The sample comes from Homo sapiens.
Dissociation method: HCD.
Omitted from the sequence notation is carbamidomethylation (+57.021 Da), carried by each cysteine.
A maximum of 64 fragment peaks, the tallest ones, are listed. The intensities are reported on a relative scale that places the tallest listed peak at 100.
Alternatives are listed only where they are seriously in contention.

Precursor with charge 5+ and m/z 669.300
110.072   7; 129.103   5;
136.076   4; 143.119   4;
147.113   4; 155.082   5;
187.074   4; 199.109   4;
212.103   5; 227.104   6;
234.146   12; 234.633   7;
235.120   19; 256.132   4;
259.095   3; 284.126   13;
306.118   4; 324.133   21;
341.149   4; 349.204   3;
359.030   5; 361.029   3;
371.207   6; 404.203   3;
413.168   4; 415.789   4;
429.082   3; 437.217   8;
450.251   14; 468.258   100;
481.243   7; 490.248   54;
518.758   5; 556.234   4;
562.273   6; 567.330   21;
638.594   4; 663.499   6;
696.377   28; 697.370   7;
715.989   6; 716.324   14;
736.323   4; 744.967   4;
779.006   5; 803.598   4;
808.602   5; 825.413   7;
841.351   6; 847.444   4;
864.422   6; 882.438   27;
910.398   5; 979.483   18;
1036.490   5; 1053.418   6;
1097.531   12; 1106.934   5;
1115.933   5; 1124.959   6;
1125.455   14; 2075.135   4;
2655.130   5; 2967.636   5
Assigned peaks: 110.072 immonium H, 129.103 y1-H2O, 147.113 y1, 155.082 int(GP), 187.074 int(EG), 199.109 int(PE-CO), 212.103 int(GPG), 227.104 int(PE), 234.146 y2, 234.633 y4²⁺, 235.120 int(PH), 259.095 int(Q[+0.9840]E), 284.126 int(PEG), 341.149 int(GPGE), 371.207 y3, 404.203 y7-H2O²⁺, 413.168 int(PGEE), 450.251 y4-H2O, 468.258 y4, 481.243 y9-H2O²⁺, 490.248 y9²⁺, 518.758 y10²⁺, 562.273 y11²⁺, 567.330 y5, 696.377 y6, 825.413 y7, 864.422 y8-H2O, 882.438 y8, 910.398 b17²⁺, 979.483 y9
Peptide matches:
1. AHLTCEAGQGIPEGTCHAAQ[+0.9840]ESGPGEEVPHSK (0.45)
2. AHLTCEAGQ[+0.9840]GIPEGTCHAAQESGPGEEVPHSK (0.25)
3. AHLTCEAGQGIPEGTCHAAQESGPGEEVPHSK isolated at M+1 (0.20)
From protein: KN motif and ankyrin repeat domain-containing protein 4 (KANK4, Q5T7N3)